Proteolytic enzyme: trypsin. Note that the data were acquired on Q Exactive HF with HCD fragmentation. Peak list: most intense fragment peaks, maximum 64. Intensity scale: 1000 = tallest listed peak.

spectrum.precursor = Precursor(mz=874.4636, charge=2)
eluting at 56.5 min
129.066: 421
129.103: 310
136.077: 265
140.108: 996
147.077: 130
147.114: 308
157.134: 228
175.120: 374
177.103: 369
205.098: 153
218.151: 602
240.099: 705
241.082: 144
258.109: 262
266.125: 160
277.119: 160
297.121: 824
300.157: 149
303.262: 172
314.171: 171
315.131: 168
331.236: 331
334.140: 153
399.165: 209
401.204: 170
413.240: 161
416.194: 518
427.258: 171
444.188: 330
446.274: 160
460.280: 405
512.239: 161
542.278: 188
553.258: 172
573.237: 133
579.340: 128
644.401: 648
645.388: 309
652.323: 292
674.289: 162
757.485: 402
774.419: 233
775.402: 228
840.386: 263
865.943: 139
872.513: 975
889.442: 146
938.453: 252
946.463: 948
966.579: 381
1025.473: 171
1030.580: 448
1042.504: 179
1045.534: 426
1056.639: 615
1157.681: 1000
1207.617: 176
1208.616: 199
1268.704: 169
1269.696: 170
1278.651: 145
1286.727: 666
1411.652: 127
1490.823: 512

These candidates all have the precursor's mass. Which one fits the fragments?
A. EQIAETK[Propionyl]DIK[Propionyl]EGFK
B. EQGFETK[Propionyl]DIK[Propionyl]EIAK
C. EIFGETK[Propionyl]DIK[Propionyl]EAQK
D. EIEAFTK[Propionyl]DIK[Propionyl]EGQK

Option B. Matched b and y ions per candidate: 3 for A, 14 for B, 1 for C and 1 for D.

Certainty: very likely
Annotation: 147.114 (y1); 218.151 (y2); 331.236 (y3); 460.280 (y4); 644.401 (y5); 757.485 (y6); 872.513 (y7); 1056.639 (y8); 1157.681 (y9); 579.340 (y9(2+)); 1286.727 (y10); 1490.823 (y12); 258.109 (b2); 315.131 (b3); 129.103 (y1-H2O); 1268.704 (y10-H2O); 1269.696 (y10-NH3); 240.099 (b2-H2O); 241.082 (b2-NH3); 297.121 (b3-H2O); 444.188 (b4-H2O); 573.237 (b5-H2O); 865.943 (p-NH3(2+)); 177.103 (int. GF-CO); 205.098 (int. GF); 277.119 (int. FE); 300.157 (int. K[Propionyl]D); 314.171 (int. K[Propionyl]E); 334.140 (int. GFE); 401.204 (int. TK[Propionyl]D); 413.240 (int. K[Propionyl]DI); 427.258 (int. IK[Propionyl]E)